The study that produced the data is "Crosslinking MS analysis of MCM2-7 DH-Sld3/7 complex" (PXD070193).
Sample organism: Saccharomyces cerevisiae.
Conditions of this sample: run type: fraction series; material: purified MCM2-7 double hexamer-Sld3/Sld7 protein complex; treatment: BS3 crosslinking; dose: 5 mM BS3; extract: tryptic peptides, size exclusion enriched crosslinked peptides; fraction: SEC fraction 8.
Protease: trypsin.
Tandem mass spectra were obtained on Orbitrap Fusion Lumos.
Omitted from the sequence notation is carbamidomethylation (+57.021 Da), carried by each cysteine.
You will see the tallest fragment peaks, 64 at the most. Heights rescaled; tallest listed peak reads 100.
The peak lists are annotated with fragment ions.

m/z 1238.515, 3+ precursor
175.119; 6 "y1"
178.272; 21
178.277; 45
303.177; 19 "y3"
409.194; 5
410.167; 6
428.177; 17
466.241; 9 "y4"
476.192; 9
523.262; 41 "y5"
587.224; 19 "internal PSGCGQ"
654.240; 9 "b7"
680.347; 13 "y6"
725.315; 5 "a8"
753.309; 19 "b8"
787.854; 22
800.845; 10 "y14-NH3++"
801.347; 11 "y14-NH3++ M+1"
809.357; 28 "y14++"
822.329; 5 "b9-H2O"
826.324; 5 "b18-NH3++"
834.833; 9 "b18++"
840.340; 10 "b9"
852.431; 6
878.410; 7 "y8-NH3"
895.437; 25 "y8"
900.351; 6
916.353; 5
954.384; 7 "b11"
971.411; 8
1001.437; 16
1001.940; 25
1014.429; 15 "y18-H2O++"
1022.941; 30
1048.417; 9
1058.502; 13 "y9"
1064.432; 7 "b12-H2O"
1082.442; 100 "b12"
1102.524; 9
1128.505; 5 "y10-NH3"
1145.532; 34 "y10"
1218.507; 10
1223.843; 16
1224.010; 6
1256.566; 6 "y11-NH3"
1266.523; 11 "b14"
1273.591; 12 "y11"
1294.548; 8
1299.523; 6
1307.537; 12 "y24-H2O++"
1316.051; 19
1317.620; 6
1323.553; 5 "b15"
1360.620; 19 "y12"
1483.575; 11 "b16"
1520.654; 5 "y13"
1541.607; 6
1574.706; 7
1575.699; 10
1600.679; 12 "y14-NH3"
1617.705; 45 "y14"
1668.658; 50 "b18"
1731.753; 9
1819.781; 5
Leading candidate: GGQGHGCVSGGQPSGCGQPESN[Deamidated]PCSQSYSQR[Deamidated]GYGAR (85%); alternatively GGQGHGCVSGGQPSGCGQ[Deamidated]PESNPCSQSYSQR[Deamidated]GYGAR (10%)
Modifications: deamidation on N22 and citrullination on R31
Elemental formula: C146H221N51O58S3
Intensity explained: 64%
Cleavages seen: 21 of 35
Species: Homo sapiens